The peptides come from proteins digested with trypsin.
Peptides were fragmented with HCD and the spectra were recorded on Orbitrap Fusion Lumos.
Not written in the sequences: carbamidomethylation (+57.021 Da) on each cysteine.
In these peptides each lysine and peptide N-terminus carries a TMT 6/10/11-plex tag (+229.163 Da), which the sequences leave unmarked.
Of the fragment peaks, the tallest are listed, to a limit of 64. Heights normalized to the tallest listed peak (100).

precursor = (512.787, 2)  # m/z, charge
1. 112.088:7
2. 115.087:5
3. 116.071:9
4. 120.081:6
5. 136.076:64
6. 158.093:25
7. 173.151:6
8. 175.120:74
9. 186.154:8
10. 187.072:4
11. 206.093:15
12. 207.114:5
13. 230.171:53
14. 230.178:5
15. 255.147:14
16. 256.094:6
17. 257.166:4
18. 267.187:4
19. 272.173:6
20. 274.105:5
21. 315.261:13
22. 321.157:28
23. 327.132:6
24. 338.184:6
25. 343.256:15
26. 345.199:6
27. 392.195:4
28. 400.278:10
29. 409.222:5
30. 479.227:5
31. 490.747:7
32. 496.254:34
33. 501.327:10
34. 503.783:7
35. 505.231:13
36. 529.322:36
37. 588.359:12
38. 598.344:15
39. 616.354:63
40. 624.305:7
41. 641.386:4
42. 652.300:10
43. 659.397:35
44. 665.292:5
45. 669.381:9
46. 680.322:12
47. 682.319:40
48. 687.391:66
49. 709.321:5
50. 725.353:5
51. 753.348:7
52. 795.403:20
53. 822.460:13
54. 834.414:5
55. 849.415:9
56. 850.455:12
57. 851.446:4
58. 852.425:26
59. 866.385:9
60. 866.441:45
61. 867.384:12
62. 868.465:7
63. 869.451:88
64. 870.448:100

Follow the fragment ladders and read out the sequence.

Taking the precursor at m/z 512.787 with its charge of 2+, we get a neutral mass of 1023.559 Da.

The y ions, taken from the C-terminus, build up from water plus a proton (19.018):
y1 175.120: +156.102 = R
y2 338.184: +163.064 = Y
y3 409.222: +71.038 = A
y4 496.254: +87.032 = S
y 682.319: +186.065 = a gap consistent with W, or A + D, or E + G
From the last y ion to the whole peptide (MH+): 342.25 = L/I with the terminal +229.16

b series (read from the N-terminus; start 1.007, a proton):
b1 343.256: +342.249 = L/I with the terminal +229.16
b2 400.278: +57.022 = G
b3 529.322: +129.044 = E
b4 616.354: +87.032 = S
b5 687.391: +71.037 = A
b6 850.455: +163.064 = Y
From: last b ion; to: whole peptide (MH+ - H2O); difference: 156.10 = R

Sequence matched: LGESAYR (theoretical mass 1023.555 Da). The steps do not tell L from I, so the letters chosen there are not shown by the ladders.

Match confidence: high
Fragment assignments: 112.088 [imm R-NH3]; 136.076 [imm Y]; 158.093 [y1-NH3]; 175.120 [y1]; 187.072 [GE internal]; 230.171 [whole tag]; 256.094 [GES-H2O internal]; 274.105 [GES internal]; 315.261 [a1]; 321.157 [y2-NH3]; 338.184 [y2]; 343.256 [b1]; 392.195 [y3-NH3]; 400.278 [b2]; 409.222 [y3]; 479.227 [y4-NH3]; 496.254 [y4]; 501.327 [a3]; 503.783 [parent-H2O 2+]; 529.322 [b3]; 588.359 [a4]; 598.344 [b4-H2O]; 616.354 [b4]; 659.397 [a5]; 665.292 [y6-NH3]; 669.381 [b5-H2O]; 682.319 [y6]; 687.391 [b5]; 822.460 [a6]; 850.455 [b6]